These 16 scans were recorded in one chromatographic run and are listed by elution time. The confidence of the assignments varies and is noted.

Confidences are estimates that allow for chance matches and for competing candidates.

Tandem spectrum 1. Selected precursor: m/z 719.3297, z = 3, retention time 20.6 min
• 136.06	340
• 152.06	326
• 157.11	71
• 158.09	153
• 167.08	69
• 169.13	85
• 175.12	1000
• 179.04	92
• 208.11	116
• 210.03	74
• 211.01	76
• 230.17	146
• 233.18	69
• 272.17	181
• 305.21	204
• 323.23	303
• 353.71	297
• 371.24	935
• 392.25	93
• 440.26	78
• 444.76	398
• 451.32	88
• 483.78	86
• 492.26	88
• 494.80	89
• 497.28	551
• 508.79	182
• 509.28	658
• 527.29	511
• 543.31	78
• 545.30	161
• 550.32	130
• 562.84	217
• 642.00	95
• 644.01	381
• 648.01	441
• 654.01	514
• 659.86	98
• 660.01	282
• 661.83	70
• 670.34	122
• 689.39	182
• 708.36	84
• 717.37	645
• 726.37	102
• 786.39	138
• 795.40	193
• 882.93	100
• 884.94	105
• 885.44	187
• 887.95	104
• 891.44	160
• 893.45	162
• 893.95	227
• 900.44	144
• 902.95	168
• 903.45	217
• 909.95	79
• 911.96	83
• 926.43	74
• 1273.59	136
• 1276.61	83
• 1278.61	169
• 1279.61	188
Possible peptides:
1. (+304.21)-SSARLS(+79.97)QSSQDSS(+79.97)PVR (95%)
Monoisotopic mass: 2154.9632 Da; Precursor error: +1.9 ppm; Measured neutral mass: 2154.967 Da; Stretches of unproven order: S2-A3, L5-S13, P14-V15
Peak annotations: 175.12 y1 | 371.24 y3 | 392.25 b1 | 550.32 b3 | 353.71 b4(2+) | 157.11 y1-H2O | 158.09 y1-NH3 | 440.26 y4-H3PO4 | 527.29 y5-H3PO4 | 689.39 b4-NH3 | 444.76 b6-H3PO4(2+) | 508.79 b7-H3PO4(2+) | 659.86 b10-H3PO4(2+) | 717.37 b11-H3PO4(2+) | 305.21 tag ion

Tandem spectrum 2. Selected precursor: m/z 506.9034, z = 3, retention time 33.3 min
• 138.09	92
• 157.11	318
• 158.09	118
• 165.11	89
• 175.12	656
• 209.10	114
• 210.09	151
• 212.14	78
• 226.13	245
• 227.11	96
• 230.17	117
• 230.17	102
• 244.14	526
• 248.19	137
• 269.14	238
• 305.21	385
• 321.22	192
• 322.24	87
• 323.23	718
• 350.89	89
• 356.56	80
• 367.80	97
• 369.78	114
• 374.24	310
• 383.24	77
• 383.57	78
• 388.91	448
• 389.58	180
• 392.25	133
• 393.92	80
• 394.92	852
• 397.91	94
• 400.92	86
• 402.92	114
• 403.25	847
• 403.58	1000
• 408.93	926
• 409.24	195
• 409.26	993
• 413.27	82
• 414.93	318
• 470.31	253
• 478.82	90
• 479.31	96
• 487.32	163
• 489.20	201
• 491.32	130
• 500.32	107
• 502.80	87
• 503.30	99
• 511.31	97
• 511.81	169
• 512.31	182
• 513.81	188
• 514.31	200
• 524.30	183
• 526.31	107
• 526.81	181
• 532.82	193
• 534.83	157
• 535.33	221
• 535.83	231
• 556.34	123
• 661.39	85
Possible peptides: no peptide assigned
Measured neutral mass: 1517.688 Da

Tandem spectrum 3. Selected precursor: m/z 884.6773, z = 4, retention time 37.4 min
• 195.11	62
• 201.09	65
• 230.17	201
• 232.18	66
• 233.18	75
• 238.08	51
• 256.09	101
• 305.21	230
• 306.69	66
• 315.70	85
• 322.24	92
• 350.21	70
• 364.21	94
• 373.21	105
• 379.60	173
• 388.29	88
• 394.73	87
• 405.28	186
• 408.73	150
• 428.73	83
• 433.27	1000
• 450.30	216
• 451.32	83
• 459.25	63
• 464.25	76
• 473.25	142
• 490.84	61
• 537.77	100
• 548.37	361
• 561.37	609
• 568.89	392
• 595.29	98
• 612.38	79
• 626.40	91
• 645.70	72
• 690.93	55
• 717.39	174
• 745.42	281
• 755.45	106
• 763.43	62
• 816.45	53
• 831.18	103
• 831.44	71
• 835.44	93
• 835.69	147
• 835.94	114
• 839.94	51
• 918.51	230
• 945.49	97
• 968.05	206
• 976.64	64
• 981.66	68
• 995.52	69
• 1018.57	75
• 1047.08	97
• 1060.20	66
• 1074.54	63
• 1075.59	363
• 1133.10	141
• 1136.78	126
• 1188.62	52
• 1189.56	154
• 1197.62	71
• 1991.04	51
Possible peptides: not identified
Measured neutral mass: 3534.680 Da

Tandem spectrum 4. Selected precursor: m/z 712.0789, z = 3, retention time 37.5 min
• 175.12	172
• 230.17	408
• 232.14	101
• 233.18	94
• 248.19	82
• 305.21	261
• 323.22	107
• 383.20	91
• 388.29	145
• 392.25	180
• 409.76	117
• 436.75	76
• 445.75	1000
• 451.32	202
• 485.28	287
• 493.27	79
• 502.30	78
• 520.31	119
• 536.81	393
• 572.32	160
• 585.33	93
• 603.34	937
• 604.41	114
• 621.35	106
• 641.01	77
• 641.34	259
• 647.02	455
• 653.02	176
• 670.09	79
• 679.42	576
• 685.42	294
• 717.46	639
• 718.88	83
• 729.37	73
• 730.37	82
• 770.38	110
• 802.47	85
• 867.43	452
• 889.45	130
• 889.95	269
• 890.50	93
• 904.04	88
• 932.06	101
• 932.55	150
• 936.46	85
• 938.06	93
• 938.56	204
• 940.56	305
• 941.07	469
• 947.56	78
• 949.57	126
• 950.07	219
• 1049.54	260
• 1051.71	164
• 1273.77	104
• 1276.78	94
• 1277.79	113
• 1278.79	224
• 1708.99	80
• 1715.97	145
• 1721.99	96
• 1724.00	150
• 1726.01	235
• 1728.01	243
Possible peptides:
1. (+304.21)-SQT(+79.97)PERPAK(+304.21)K(+304.21) (90%)
Monoisotopic mass: 2133.2129 Da; Precursor error: +0.9 ppm; Measured neutral mass: 2133.215 Da; Stretches of unproven order: P4-E5, P7-K9
Peak annotations: 451.32 y1 | 1051.71 y4 | 604.41 y5(2+) | 717.46 y7(2+) | 392.25 b1 | 520.31 b2 | 502.30 b2-H2O | 603.34 b3-H3PO4 | 493.27 b6-H3PO4(2+) | 679.42 parent-H3PO4(3+) | 383.20 int. PER | 305.21 tag ion

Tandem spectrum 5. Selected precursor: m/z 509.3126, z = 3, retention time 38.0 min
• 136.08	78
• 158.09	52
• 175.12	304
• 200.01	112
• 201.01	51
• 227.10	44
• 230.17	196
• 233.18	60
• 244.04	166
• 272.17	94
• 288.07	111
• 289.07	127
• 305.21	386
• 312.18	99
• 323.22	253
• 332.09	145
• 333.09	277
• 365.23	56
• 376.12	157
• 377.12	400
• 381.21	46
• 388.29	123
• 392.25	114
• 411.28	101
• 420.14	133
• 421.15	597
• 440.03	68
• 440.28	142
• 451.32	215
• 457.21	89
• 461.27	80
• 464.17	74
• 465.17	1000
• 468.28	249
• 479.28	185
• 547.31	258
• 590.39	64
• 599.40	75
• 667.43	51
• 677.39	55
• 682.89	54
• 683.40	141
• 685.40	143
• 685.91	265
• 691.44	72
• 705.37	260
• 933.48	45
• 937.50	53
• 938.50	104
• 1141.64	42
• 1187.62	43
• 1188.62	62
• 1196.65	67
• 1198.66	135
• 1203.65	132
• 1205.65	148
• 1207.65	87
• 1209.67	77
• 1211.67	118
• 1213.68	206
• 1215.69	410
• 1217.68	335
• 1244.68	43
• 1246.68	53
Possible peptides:
1. (+304.21)-SSPELTRK(+304.21) (75%)
Measured neutral mass: 1524.916 Da
Peak annotations: 451.32 y1 | 411.28 y4(2+) | 392.25 b1 | 479.28 b2 | 705.37 b4 | 590.39 y2-NH3 | 691.44 y3-NH3 | 461.27 b2-H2O | 305.21 tag ion

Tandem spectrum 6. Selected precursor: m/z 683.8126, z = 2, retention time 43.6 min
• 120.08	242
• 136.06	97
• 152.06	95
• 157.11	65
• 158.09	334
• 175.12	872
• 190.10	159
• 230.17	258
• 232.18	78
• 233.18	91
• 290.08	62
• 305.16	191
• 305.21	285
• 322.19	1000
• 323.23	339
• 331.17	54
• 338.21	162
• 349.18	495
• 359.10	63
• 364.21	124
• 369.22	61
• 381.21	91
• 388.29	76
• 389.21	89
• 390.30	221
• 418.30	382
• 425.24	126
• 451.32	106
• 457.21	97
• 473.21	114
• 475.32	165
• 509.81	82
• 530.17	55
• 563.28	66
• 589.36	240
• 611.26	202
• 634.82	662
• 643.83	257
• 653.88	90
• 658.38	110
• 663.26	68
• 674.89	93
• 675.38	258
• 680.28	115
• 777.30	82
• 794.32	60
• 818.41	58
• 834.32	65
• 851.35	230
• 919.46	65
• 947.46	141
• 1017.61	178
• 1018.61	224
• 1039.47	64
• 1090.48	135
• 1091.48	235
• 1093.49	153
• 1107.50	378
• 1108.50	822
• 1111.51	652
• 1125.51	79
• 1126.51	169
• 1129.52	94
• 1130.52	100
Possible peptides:
1. (+304.21)-LGNS(+79.97)C(+57.02)EFR (98%)
Monoisotopic mass: 1365.6073 Da; Precursor error: +2.5 ppm; Measured neutral mass: 1365.611 Da; Stretches of unproven order: C5-E6
Peak annotations: 175.12 y1 | 322.19 y2 | 611.26 y4 | 418.30 b1 | 475.32 b2 | 589.36 b3 | 157.11 y1-H2O | 158.09 y1-NH3 | 305.16 y2-NH3 | 680.28 y5-H3PO4 | 794.32 y6-H3PO4 | 851.35 y7-H3PO4 | 658.38 b4-H3PO4 | 818.41 b5-H3PO4 | 947.46 b6-H3PO4 | 390.30 a1 | 634.82 parent-H3PO4(2+) | 290.08 int. C(+57.02)E | 120.08 Imm-F | 305.21 tag ion

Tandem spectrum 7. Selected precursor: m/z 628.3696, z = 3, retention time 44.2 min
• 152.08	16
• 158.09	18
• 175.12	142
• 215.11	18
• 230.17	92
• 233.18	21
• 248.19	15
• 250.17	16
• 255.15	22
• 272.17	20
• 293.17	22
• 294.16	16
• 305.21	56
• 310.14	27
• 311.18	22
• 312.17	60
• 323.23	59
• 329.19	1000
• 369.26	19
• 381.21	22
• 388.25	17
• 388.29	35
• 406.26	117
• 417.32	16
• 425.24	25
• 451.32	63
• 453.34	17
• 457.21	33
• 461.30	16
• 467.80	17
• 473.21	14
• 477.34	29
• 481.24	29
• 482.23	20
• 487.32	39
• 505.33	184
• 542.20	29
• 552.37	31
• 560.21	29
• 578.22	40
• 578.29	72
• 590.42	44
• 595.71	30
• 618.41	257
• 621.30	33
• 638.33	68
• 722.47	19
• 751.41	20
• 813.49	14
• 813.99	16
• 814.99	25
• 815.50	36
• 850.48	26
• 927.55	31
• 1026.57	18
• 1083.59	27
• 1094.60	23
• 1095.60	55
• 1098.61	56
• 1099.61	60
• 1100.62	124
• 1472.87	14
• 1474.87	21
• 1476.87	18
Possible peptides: unassigned
Measured neutral mass: 1882.087 Da

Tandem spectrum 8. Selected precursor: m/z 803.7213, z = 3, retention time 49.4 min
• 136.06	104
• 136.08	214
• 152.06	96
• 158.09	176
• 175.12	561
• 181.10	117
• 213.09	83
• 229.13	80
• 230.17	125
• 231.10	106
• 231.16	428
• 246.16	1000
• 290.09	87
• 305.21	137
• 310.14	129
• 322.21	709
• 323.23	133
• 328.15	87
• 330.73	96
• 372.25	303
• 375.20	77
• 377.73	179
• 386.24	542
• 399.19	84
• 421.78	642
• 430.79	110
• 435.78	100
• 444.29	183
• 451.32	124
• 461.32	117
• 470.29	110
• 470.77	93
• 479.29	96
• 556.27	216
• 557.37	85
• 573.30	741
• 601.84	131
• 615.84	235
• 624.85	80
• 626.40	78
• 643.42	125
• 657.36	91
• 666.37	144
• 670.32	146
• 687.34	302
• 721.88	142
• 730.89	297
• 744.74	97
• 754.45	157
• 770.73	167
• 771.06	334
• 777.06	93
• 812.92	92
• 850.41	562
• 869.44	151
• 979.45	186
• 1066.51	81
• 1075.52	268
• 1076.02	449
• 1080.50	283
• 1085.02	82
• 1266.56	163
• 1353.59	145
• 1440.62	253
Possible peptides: no reliable match
Measured neutral mass: 2408.142 Da

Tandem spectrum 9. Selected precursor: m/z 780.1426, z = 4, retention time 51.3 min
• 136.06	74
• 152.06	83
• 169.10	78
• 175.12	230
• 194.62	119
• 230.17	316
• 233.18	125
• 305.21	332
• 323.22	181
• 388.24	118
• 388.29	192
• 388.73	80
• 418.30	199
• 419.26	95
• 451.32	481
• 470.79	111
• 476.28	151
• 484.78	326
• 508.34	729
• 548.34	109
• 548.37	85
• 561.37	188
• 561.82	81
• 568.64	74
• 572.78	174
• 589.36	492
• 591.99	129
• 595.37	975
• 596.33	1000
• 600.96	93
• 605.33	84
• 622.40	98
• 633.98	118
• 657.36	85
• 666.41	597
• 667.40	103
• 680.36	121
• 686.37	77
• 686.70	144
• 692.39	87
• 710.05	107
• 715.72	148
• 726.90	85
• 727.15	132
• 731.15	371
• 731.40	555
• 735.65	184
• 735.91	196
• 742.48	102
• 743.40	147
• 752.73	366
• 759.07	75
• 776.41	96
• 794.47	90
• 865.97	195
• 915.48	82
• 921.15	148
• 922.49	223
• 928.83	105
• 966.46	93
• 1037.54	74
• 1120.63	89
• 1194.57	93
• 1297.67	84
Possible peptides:
1. (+304.21)-NGLPGS(+79.97)RPGS(+79.97)PEREVPASAQASGK(+304.21) (98%)
Monoisotopic mass: 3116.5302 Da; Precursor error: +3.5 ppm; Measured neutral mass: 3116.541 Da; Stretches of unproven order: P4-S10, P11-V15, P16-A19
Peak annotations: 451.32 y1 | 508.34 y2 | 595.37 y3 | 666.41 y4 | 794.47 y5 | 1120.63 y9 | 865.97 y14(2+) | 419.26 b1 | 476.28 b2 | 589.36 b3 | 388.73 y5-H2O(2+) | 484.78 b7-H3PO4(2+) | 561.82 b9-H3PO4(2+) | 561.37 a3 | 305.21 tag ion

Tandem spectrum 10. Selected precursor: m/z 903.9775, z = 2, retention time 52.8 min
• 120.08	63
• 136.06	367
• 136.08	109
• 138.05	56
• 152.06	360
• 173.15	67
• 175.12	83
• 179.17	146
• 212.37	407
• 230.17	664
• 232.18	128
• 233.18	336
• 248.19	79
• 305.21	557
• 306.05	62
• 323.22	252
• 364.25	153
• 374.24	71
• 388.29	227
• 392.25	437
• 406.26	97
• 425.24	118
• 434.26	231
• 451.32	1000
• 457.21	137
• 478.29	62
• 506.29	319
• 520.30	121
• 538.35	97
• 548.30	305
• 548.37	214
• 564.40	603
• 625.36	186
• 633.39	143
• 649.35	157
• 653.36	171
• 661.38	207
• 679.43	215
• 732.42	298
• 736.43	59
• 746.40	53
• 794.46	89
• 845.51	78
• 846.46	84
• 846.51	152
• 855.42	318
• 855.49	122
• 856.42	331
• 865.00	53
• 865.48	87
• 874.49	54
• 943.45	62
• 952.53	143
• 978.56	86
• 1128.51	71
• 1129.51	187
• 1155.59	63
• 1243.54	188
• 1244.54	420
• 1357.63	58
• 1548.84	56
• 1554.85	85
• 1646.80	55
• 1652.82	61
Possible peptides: unassigned
Measured neutral mass: 1805.940 Da

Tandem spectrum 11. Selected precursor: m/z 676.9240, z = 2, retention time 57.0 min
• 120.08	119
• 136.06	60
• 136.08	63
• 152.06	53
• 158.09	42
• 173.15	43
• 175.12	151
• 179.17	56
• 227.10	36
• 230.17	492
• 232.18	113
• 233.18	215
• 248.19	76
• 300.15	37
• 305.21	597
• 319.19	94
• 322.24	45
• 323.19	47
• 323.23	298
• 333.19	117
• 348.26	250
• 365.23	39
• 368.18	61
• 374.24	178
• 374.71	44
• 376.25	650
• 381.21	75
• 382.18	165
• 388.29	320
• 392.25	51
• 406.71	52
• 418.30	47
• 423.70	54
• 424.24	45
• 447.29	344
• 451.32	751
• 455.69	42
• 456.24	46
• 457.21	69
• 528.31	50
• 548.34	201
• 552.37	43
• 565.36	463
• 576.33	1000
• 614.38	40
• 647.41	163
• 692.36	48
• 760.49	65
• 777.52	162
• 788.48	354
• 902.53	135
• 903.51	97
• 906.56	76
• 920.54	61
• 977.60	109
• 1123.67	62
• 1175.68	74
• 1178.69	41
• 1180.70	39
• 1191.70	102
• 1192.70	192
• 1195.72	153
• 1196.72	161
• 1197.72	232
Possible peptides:
1. (+304.21)-AAEVLNK(+304.21) (50%)
Measured neutral mass: 1351.833 Da
Peak annotations: 451.32 y1 | 565.36 y2 | 777.52 y4 | 906.56 y5 | 977.60 y6 | 376.25 b1 | 447.29 b2 | 576.33 b3 | 788.48 b5 | 902.53 b6 | 760.49 y4-NH3 | 348.26 a1 | 548.34 a3 | 300.15 int. AEV | 305.21 tag ion

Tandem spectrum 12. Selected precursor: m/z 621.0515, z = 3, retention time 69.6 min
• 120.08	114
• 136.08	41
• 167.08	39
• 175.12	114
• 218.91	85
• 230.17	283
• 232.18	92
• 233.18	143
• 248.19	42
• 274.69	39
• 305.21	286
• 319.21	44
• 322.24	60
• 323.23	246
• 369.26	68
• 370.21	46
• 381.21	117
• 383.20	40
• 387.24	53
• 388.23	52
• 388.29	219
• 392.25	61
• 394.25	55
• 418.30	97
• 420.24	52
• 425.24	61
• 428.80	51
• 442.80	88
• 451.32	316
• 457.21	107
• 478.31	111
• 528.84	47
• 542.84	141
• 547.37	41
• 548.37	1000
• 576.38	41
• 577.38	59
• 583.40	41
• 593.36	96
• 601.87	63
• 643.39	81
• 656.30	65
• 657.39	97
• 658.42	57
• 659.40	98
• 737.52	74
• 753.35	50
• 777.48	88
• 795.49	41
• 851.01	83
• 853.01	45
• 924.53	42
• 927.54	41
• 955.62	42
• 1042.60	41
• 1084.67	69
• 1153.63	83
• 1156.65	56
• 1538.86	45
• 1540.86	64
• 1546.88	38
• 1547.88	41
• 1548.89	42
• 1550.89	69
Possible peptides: none found
Measured neutral mass: 1860.133 Da

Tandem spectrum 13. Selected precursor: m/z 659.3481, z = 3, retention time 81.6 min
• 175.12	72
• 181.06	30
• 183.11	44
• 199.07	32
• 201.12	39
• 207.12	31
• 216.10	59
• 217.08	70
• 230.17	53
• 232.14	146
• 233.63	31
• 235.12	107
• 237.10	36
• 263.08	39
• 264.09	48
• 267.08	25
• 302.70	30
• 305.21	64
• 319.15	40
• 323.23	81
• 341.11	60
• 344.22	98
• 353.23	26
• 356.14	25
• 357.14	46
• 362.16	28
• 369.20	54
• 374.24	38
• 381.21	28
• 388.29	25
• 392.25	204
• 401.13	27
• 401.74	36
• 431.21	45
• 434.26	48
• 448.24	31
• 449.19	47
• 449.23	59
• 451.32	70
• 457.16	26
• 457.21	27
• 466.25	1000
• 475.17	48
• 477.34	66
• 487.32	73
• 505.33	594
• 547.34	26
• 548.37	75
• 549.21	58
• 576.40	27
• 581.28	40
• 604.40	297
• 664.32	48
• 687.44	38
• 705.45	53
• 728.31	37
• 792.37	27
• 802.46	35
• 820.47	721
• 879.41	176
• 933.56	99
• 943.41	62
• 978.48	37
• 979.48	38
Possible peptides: unidentified
Measured neutral mass: 1975.022 Da

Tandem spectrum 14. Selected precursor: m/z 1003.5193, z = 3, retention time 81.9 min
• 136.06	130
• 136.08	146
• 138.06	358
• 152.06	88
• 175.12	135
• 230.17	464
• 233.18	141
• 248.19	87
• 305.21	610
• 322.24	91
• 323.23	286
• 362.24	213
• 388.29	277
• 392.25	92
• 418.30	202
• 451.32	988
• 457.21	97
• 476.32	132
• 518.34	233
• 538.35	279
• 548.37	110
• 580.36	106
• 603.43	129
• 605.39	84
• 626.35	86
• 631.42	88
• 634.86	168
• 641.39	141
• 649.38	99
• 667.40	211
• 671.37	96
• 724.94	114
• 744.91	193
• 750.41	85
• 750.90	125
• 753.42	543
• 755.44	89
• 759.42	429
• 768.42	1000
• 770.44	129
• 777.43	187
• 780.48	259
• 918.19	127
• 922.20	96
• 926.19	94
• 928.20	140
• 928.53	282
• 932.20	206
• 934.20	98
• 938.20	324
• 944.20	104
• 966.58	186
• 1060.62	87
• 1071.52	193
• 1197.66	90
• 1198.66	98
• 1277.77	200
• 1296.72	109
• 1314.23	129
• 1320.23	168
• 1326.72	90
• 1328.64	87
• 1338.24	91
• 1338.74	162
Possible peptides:
1. (+304.21)-GRLPNNS(+79.97)SRPST(+79.97)PTISVLESK(+304.21) (25%)
2. (+304.21)-GRLPNNSS(+79.97)RPST(+79.97)PTISVLESK(+304.21) (20%)
3. (+304.21)-GRLPNNS(+79.97)SRPSTPT(+79.97)ISVLESK(+304.21) (10%)
4. (+304.21)-GRLPNNS(+79.97)SRPS(+79.97)TPTISVLESK(+304.21) (10%)
Measured neutral mass: 3007.536 Da
Peak annotations under the best match: 451.32 y1 | 538.35 y2 | 667.40 y3 | 780.48 y4 | 966.58 y6 | 1277.77 y9 | 362.24 b1 | 518.34 b2 | 631.42 b3 | 649.38 y3-H2O | 634.86 b9-H3PO4(2+) | 603.43 a3 | 305.21 tag ion

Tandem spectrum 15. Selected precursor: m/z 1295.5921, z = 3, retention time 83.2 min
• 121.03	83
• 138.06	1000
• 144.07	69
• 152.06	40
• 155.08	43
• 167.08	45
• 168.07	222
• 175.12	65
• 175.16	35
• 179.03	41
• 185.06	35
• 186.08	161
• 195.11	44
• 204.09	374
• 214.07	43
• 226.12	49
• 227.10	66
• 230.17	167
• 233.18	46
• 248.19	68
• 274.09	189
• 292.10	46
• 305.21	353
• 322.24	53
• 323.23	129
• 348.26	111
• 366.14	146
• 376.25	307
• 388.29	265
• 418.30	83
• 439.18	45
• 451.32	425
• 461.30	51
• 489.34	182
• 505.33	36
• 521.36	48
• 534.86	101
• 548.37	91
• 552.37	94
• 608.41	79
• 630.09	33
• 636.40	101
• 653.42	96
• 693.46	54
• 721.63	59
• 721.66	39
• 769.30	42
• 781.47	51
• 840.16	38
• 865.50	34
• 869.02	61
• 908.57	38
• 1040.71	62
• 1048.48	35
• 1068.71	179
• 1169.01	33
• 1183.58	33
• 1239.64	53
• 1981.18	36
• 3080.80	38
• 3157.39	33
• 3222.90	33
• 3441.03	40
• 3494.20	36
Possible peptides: no peptide assigned
Measured neutral mass: 3883.754 Da

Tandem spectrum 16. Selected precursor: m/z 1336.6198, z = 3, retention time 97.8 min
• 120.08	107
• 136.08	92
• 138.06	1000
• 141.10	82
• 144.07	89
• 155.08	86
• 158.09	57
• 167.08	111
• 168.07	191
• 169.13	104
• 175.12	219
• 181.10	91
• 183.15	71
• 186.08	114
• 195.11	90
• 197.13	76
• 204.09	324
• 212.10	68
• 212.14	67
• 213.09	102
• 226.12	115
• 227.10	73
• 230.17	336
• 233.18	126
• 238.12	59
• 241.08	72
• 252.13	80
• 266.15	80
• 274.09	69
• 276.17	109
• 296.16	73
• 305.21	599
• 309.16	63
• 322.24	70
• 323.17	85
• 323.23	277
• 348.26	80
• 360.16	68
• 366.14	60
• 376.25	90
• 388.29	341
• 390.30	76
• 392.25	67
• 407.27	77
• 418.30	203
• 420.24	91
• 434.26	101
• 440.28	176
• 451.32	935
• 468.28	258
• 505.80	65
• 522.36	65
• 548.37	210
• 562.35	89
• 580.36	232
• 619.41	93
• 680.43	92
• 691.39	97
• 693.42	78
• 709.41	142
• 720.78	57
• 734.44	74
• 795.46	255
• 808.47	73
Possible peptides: not identified
Measured neutral mass: 4006.838 Da

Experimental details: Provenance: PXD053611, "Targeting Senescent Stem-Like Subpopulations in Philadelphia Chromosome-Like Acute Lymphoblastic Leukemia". The sample material stems from Mus musculus. Cells were lysed, digested, desalted and labelled with TMT16, then pooled. The pool was separated by high-pH HPLC into 40 fractions concatenated to 20. Phosphopeptides were enriched with TiO2 and analysed on a Q Exactive HF. Recorded for this sample: run type: fraction series; material: leukemia cells from xenograft; health: CRLF2-rearranged Ph-like B-cell acute lymphoblastic leukemia; treatment: ruxolitinib in vivo; extract: TiO2 phosphopeptide enrichment; mixed channels: ruxolitinib 0, 3, 7, 28, 56 days in two xenograft models; fraction: 19. Protease for the digest: trypsin. MS instrument: Q Exactive HF | fragmentation: HCD.